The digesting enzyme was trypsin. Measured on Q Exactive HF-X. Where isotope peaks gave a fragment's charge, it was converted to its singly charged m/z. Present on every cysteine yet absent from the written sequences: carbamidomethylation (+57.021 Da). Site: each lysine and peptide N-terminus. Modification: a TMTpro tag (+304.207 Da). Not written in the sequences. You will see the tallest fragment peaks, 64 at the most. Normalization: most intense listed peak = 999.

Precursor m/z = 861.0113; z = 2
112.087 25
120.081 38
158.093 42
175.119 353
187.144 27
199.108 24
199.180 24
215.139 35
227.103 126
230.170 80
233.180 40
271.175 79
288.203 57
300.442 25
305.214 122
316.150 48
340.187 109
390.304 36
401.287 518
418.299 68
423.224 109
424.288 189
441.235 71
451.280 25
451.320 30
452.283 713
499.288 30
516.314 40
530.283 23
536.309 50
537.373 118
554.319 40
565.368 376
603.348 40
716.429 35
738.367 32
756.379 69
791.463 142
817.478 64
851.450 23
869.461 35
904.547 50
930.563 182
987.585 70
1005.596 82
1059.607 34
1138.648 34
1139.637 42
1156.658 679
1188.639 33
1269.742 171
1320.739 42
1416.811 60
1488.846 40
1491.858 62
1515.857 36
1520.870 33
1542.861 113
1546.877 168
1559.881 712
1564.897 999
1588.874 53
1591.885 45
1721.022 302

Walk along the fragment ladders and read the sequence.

Precursor at m/z 861.0113 and 2+, hence neutral mass 1720.008 Da.

The y-ion series, read from the C-terminus, with a start of 19.018 (water plus a proton):
y1 175.119: +156.101 = R
y2 288.203: +113.084 = L/I
y3 401.287: +113.084 = L/I
y4 516.314: +115.027 = D
y5 603.348: +87.034 = S
y6 716.429: +113.081 = L/I
y7 817.478: +101.049 = T
y8 930.563: +113.085 = L/I
y9 1059.607: +129.044 = E
y10 1156.658: +97.051 = P
y11 1269.742: +113.084 = L/I
Gap between the last y ion and the whole peptide (MH+): 451.27 = F with the terminal +304.21

Series: b; read from: N-terminus; start: a proton (1.007):
b1 452.283: +451.276 = F with the terminal +304.21
b2 565.368: +113.085 = L/I
b4 791.463: +226.095 = a gap consistent with E + P
b5 904.547: +113.084 = L/I
b6 1005.596: +101.049 = T
b? 1320.739: +315.143 = a gap of unknown composition
From the last b ion to the whole peptide (MH+, less water): 382.27 = a gap of unknown composition

FIPEITISDILR, calculated mass 1720.010 Da, is the peptide that was matched. The mass differences alone cannot distinguish L from I.

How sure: firm
Marked peaks: 452.283 [b1]; 1156.658 [y10]; 401.287 [y3]; 565.368 [b2]; 175.119 [y1]; 1721.022 [precursor]; 424.288 [a1]; 930.563 [y8]; 1269.742 [y11]; 791.463 [b4]; 227.103 [int(PE)]; 305.214 [cleaved tag]; 537.373 [a2]; 340.187 [int(IPE)]; 1005.596 [b6]; 271.175 [y2-NH3]; 441.235 [int(PEIT)]; 987.585 [b6-H2O]; 817.478 [y7]; 288.203 [y2]; 904.547 [b5]; 316.150 [int(ISD)]; 158.093 [y1-NH3]; 1139.637 [y10-NH3]; 1320.739 [b9]; 603.348 [y5]; 554.319 [int(PEITI)]; 516.314 [y4]; 120.081 [imm. F]; 215.139 [int(IT)]; 716.429 [y6]; 1138.648 [y10-H2O]; 1059.607 [y9]; 499.288 [y4-NH3]; 187.144 [int(IT-CO)]; 112.087 [imm. R-NH3]; 199.108 [int(PE-CO)]